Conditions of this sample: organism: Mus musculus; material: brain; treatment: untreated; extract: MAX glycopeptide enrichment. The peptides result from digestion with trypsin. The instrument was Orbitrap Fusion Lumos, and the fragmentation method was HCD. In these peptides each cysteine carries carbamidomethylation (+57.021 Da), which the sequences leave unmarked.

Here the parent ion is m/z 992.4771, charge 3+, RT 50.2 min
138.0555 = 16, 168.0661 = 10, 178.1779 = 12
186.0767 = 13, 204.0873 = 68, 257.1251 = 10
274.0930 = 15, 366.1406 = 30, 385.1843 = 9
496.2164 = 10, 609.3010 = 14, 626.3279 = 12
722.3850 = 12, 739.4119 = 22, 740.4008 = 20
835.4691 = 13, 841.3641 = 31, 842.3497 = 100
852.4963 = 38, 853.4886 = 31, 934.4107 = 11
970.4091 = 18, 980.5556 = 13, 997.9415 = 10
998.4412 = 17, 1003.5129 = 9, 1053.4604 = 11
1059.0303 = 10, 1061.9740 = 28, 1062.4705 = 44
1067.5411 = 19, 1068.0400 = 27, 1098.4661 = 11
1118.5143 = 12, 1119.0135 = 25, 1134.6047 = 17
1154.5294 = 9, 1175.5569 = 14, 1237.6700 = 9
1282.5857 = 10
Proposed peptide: QQQQLLIQQQ(+0.98)QQQQQQQPQQN(+0.98)HMS
How sure: less likely, 15%
Not ruled out: QQQQLLIQQQQQQ(+0.98)QQQQPQQ(+0.98)NHMS, less likely, 15%; QQQQLLIQQQQQQ(+0.98)QQQQPQQN(+0.98)HMS, less likely, 10%; QQQQLLIQQQQQQ(+0.98)QQQQPQ(+0.98)QNHMS, less likely, 10%; something unlisted, about even, 50%
Same sequence; the site is what is uncertain.
Interpreted peaks, assuming the first:
257.1251 → b2+
385.1843 → b3+
496.2164 → b4-NH3+
609.3010 → b5-NH3+
626.3279 → b5+
722.3850 → b6-NH3+
739.4119 → b6+
835.4691 → b7-NH3+
842.3497 → y7+
852.4963 → b7+
934.4107 → y15++
970.4091 → y8+
980.5556 → b8+
998.4412 → y16++
1053.4604 → y17-H2O++
1062.4705 → y17++
1098.4661 → y9+
1119.0135 → y18++
1175.5569 → y19++
1237.6700 → b10+